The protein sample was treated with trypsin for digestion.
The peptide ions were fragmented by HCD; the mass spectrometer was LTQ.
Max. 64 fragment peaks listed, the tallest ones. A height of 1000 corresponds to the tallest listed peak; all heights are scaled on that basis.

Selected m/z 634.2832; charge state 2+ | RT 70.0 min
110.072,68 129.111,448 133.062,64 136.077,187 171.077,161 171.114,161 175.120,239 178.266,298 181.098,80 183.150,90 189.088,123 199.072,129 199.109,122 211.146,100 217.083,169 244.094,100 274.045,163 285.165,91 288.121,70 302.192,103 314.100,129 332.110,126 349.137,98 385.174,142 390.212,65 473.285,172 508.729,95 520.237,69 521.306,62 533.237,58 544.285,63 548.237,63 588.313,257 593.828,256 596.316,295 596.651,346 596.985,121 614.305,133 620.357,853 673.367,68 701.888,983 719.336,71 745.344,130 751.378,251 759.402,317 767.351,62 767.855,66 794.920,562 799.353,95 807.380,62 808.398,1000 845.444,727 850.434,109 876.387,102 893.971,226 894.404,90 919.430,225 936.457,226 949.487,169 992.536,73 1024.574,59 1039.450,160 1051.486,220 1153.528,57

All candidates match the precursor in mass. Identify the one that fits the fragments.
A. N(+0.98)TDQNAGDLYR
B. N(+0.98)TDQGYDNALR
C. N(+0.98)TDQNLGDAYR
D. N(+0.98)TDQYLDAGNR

B, sequence N(+0.98)TDQGYDNALR.

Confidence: fairly high, 95%
Interpreted peaks: {"y7": 808.398, "y5": 588.313, "y6": 751.378, "y1": 175.120, "y8": 936.457, "y8-NH3": 919.430, "y9": 1051.486, "Imm-Y": 136.077, "y4": 473.285, "b2": 217.083, "b3-H2O": 314.100, "b2-H2O": 199.072, "b3": 332.110, "a2": 189.088}